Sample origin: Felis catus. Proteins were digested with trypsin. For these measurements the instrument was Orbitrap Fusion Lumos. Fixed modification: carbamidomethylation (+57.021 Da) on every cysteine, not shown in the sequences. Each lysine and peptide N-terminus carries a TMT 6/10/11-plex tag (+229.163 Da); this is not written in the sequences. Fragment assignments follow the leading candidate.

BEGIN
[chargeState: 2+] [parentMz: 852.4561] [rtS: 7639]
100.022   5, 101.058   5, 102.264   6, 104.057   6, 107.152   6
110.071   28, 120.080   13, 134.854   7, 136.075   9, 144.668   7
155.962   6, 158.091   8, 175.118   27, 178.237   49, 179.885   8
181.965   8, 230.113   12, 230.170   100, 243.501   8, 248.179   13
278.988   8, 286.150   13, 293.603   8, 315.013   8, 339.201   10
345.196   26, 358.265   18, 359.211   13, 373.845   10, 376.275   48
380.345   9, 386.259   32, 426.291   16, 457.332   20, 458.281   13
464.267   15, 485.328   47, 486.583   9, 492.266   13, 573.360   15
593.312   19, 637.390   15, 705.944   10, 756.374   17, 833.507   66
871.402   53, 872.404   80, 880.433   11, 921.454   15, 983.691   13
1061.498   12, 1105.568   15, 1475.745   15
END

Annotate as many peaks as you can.
y1 (376.275), y3 (637.390), y5 (833.507), b1 (345.196), b2 (492.266), b3 (593.312), b4 (756.374), b5 (871.402), y1-H2O (358.265), a2 (464.267), imm F (120.080), imm Y (136.075), whole tag (230.170)

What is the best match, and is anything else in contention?
DFTYDPVNFK (confident, 99%)

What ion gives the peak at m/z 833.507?
m/z 833.507: y5, the last 5 residues (PVNFK), charge 1+.

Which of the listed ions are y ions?
y1, y3 and y5.